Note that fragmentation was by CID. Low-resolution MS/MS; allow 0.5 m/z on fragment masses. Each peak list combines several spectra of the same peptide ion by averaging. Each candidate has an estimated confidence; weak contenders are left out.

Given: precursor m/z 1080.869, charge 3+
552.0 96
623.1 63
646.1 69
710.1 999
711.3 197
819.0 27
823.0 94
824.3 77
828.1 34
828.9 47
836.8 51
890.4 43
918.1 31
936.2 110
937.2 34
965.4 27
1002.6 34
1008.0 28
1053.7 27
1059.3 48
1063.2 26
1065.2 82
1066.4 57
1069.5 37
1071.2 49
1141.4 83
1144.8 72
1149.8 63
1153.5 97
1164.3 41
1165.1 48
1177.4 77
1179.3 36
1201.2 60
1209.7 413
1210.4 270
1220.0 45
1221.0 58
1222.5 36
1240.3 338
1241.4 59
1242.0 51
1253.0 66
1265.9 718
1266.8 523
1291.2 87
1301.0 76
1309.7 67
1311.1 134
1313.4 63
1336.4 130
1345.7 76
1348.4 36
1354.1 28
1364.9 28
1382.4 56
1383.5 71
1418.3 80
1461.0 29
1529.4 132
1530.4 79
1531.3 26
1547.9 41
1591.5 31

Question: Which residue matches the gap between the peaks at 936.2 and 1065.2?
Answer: For a gap of 129.0, the match is glutamate (E), with residue mass 129.0.

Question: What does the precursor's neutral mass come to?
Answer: 3239.585 Da; that is (m/z − 1.00728) times 3.

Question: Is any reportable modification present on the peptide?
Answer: Yes, the peptide bears acetylation on the N-terminus, oxidation on M14, oxidation on M17 and oxidation on M26.

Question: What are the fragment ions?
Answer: 552.0 [y4]; 623.1 [y5]; 710.1 [y6]; 823.0 [y7]; 828.1 [b7]; 936.2 [y8]; 937.2 [y8 iso1]; 965.4 [y17 2+]; 1065.2 [y9]; 1141.4 [b10]; 1153.5 [b21 2+]; 1164.3 [y10]; 1209.7 [b22 2+]; 1222.5 [b11-H2O]; 1240.3 [b11]; 1241.4 [b11 iso1]; 1265.9 [b23 2+]; 1309.7 [b24 2+]; 1336.4 [b25-NH3 2+ or b25-H2O 2+]; 1382.4 [b13]; 1418.3 [b26 2+]; 1529.4 [b14]; 1530.4 [b14 iso1]

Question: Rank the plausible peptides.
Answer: [+42.0106]-SITKDQIIEAVAAM[+15.9949]SVM[+15.9949]DVVELISAM[+15.9949]EEK, probability 98%

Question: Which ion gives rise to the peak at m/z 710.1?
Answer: m/z 710.1 is identified as y6, representing the last 6 residues (SAMEEK), charge 1+.